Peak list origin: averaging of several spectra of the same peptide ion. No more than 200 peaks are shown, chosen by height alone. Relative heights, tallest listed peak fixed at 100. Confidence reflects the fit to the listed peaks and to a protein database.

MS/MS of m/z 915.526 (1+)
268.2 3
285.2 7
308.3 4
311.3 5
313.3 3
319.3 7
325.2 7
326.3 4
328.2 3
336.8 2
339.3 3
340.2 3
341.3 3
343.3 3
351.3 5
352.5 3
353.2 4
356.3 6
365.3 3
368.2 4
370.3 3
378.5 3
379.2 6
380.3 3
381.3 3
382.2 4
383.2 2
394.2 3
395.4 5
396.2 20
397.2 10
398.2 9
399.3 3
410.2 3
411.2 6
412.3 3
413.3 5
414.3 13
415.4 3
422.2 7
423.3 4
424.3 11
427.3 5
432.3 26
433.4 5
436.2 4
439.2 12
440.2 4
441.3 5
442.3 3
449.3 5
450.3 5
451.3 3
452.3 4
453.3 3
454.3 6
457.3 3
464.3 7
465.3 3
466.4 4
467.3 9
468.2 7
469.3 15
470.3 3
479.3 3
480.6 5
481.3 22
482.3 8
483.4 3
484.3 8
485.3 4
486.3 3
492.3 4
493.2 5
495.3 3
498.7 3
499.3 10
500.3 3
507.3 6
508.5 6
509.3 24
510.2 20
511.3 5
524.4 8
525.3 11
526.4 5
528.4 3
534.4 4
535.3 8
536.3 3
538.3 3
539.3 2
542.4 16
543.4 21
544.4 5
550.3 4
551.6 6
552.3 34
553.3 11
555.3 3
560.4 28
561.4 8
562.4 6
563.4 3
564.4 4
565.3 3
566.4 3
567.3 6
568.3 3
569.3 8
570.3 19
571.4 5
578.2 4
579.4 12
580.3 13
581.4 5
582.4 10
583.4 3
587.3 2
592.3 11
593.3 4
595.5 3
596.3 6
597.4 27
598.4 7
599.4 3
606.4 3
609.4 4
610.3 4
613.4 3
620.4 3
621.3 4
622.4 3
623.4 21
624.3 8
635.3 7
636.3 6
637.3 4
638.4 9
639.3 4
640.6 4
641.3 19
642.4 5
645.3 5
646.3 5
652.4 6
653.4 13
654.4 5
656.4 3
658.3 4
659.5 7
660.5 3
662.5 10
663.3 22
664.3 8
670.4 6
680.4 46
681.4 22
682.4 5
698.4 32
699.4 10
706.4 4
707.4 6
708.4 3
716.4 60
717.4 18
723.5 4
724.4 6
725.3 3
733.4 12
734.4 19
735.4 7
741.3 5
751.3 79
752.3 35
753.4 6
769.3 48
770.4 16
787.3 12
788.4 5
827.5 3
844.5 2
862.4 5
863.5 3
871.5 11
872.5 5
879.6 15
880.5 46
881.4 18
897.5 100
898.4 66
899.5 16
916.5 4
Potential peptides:
#1 AQGVQLTAK (0.99)
Molecular formula: C39H70N12O13
Calculated mass: 914.5185 Da
Explained intensity: 33%
Bonds covered: 6 of 8
From protein: Outer membrane protein A (ompA, P0A910)
Position in protein: 95-103
Taxon: Escherichia coli
Stretches of unproven order: A1-Q2, G3-V4
Annotation:
mz,ion
414.3,y4-H2O
415.4,y4-H2O iso1
432.3,y4
433.4,y4 iso1
560.4,y5
561.4,y5 iso1
579.4,b6-H2O
597.4,b6
598.4,b6 iso1
680.4,b7-H2O
681.4,b7-H2O iso1
698.4,b7
699.4,b7 iso1
716.4,y7
717.4,y7 iso1
751.3,b8-H2O
752.3,b8-H2O iso1
769.3,b8
770.4,b8 iso1
897.5,parent-H2O

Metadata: Sample species: Escherichia coli. Ions fragmented via CID. Fragment masses are of low resolution, good to about 0.5 m/z.